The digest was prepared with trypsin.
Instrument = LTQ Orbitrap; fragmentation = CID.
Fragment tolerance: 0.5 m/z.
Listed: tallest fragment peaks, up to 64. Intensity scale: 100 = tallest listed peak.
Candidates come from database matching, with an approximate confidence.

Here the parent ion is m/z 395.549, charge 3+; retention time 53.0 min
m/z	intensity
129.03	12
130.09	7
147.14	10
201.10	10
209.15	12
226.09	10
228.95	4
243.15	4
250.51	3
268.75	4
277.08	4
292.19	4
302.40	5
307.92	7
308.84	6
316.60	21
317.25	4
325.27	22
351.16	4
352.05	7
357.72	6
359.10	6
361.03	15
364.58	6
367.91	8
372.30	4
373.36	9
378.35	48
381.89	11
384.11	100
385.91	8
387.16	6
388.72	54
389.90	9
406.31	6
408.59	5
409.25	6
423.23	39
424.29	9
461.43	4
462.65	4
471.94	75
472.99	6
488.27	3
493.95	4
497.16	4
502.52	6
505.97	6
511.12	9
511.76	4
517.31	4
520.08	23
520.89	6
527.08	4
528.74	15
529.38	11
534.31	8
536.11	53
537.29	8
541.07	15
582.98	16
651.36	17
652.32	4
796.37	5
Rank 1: NKYKDIFEK - 0.99
Theoretical neutral mass: 1183.6237 Da
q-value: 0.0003
Precursor neutral mass: 1183.625 Da
Order taken from the database: Y3-K4, F7-E8
Peak labels: 471.94 = y7++; 536.11 = y8++; 378.35 = a3; 423.23 = y3; 520.08 = b8++; 325.27 = b5++; 651.36 = y5; 129.03 = y1-H2O; 381.89 = b6++; 147.14 = y1; 226.09 = b2-NH3; 511.12 = b8-H2O++ or b8-NH3++; 424.29 = y3 M+1; 534.31 = b4; 652.32 = y5 M+1; 268.75 = y4++; 243.15 = b2